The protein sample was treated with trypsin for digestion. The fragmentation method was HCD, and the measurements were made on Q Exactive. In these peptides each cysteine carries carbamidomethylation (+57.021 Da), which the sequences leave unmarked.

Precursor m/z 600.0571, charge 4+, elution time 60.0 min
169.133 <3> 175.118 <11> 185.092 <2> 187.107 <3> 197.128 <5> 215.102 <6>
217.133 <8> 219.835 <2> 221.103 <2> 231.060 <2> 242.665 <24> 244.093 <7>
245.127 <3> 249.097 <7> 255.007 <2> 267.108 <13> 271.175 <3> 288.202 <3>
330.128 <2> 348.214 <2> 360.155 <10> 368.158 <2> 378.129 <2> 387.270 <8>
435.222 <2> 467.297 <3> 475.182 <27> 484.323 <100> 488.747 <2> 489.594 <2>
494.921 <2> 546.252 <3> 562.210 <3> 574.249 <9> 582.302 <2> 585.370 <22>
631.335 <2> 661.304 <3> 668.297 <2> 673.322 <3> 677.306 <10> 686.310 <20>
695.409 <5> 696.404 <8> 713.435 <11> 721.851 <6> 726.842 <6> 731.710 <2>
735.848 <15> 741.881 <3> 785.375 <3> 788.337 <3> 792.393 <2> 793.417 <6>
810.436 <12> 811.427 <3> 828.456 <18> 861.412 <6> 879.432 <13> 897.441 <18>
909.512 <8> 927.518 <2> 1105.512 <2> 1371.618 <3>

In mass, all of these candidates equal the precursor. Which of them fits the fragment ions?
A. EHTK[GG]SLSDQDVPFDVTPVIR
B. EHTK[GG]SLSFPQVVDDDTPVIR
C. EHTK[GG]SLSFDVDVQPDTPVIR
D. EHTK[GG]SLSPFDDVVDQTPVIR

D, peptide EHTK[GG]SLSPFDDVVDQTPVIR.

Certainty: 0.99
Ions assigned:
internal-PV-28 169.133
y1 175.118
internal-SP 185.092
internal-DV-28 187.107
internal-PV 197.128
internal-DV 215.102
internal-PF-28 217.133
internal-DD 231.060
y4(2+) 242.665
internal-DQ 244.093
internal-PF 245.127
b2-18 249.097
b2 267.108
y2-17 271.175
y2 288.202
internal-DDV 330.128
y6-18(2+) 348.214
internal-PFD 360.155
b3 368.158
internal-FDD 378.129
y3 387.270
y4-17 467.297
internal-PFDD 475.182
y4 484.323
b8-18(2+) 488.747
internal-PFDDV 574.249
y5 585.370
internal-PFDDVV 673.322
b11-18(2+) 677.306
b11(2+) 686.310
y6-17 696.404
y6 713.435
b12-18(2+) 726.842
b12(2+) 735.848
y13-18(2+) 741.881
b13(2+) 785.375
b6-18 792.393
y7-17 811.427
y7 828.456
b7-18 879.432
b7 897.441
y8-18 909.512
y8 927.518
b11 1371.618